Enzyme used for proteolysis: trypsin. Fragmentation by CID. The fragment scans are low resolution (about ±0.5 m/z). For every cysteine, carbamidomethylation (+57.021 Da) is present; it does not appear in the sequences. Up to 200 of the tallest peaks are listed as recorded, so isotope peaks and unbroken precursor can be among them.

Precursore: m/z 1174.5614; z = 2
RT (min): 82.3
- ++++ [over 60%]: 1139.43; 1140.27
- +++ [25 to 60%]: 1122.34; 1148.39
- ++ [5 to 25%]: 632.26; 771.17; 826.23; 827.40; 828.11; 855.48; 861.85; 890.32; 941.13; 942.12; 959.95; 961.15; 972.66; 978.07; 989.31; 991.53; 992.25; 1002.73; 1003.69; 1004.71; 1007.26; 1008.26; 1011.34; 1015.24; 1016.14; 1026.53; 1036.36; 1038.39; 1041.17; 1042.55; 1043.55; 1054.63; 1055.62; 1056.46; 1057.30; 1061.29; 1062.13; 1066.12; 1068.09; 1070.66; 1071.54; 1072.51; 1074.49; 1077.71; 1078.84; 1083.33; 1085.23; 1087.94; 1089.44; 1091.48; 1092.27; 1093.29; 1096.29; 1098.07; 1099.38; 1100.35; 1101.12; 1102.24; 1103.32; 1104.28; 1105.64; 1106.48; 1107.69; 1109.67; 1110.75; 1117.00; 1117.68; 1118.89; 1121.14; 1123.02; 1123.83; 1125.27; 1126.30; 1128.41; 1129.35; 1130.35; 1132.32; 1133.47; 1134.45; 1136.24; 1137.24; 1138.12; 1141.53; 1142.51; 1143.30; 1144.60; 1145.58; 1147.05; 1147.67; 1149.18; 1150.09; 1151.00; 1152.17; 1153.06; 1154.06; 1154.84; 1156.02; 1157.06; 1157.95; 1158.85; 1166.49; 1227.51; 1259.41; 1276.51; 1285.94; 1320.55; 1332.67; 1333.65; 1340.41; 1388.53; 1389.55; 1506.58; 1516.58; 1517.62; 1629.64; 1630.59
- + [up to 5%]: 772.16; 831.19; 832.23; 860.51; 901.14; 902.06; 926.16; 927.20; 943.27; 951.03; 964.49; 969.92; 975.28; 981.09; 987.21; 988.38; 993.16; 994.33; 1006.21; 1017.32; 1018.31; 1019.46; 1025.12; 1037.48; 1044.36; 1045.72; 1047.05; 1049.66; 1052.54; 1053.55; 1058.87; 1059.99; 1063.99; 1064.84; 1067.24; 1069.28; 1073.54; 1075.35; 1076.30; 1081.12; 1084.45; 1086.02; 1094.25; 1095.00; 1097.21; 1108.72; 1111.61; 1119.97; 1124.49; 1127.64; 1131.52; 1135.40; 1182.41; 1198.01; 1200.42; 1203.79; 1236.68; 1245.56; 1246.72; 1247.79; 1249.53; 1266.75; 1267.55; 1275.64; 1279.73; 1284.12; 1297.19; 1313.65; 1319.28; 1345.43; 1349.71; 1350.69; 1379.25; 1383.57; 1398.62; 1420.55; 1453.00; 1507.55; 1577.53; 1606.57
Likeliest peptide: ARGEELDEDLFLQLTGGHEAF selected as M+1
Conf.: fairly high, 85%
Other possibilities: another sequence or form [very low, 15%]
Modified residues: none
Elemental formula: C103H155N27O36
Theoretical neutral mass: 2346.1128 Da
Intensity explained: 5%
Bond coverage: 5 of 20
Measured neutral mass: 2347.108 Da (M+1 peak)
Stretches of unproven order: A1-D7, E8-D9, L12-Q13, L14-F21
Annotation:
| m/z | ion |
|---|---|
| 1072.51 | y10 |
| 1332.67 | y12 +LF |
| 771.17 | b7 |
| 1128.41 | b10 +EDL |
| 1275.64 | b11 +F |
| 1516.58 | b13 +LQ |
| 772.16 | b7 isotope |
| 1073.54 | y10 isotope |
| 1129.35 | b10 isotope |
| 1333.65 | y12 isotope |
| 1517.62 | b13 isotope |